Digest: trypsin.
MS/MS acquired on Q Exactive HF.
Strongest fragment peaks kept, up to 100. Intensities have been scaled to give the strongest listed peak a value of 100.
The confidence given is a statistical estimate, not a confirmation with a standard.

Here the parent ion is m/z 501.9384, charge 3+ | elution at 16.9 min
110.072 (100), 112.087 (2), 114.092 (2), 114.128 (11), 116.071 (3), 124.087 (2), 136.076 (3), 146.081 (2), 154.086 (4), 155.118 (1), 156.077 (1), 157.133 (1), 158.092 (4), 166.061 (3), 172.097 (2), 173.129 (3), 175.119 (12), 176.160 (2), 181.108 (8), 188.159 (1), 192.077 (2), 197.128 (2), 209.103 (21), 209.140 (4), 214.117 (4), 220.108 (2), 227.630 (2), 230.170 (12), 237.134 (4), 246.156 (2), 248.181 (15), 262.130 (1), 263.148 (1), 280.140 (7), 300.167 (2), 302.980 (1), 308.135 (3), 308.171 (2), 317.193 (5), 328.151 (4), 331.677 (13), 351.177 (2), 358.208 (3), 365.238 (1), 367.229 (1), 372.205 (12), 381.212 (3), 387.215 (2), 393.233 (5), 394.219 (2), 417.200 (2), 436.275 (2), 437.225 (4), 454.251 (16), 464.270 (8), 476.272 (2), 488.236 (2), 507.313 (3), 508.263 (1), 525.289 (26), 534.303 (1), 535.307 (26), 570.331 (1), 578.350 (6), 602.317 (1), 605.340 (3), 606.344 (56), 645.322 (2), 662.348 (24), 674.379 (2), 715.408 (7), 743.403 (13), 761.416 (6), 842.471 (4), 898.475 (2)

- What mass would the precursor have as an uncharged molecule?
  By the relation M = (m/z − 1.00728) × 3, M is 1502.793 Da.

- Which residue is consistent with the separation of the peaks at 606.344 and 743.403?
  The gap equals 137.059 and corresponds to histidine (H), which has a residue mass of 137.059.

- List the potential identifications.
  * (+229.16)-YAAAHVHAHAAR	99%

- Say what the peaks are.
  110.072 [imm(H)] | 112.087 [imm(R-NH3)] | 136.076 [imm(Y)] | 158.092 [y1-NH3] | 175.119 [y1] | 181.108 [int AH-CO] | 209.103 [int AH] | 209.140 [int HV-CO] | 214.117 [int AAA] | 227.630 [y4²⁺] | 230.170 [intact tag] | 237.134 [int HV] | 246.156 [y2] | 263.148 [y5²⁺] | 280.140 [int AAH] | 300.167 [y3-NH3] | 308.171 [int AHV] | 317.193 [y3] | 331.677 [y6²⁺] | 351.177 [int AAAH] | 365.238 [a1] | 372.205 [b5²⁺] | 381.212 [y7²⁺] | 393.233 [b1] | 417.200 [int HAHA] | 436.275 [a2] | 437.225 [y4-NH3] | 454.251 [y4] | 464.270 [b2] | 507.313 [a3] | 508.263 [y5-NH3] | 525.289 [y5] | 535.307 [b3] | 578.350 [a4] | 606.344 [b4] | 645.322 [y6-NH3] | 662.348 [y6] | 715.408 [a5] | 743.403 [b5] | 761.416 [y7] | 842.471 [b6] | 898.475 [y8]

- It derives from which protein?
  Protein phosphatase 1F (PPM1F, F6XCC6), residues 211 to 222.

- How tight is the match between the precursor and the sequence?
  The theoretical m/z is 501.9425, which gives an error of -8.2 ppm.

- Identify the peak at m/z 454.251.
  m/z 454.251 corresponds to y4, i.e. the last 4 residues (HAAR), charge 1+.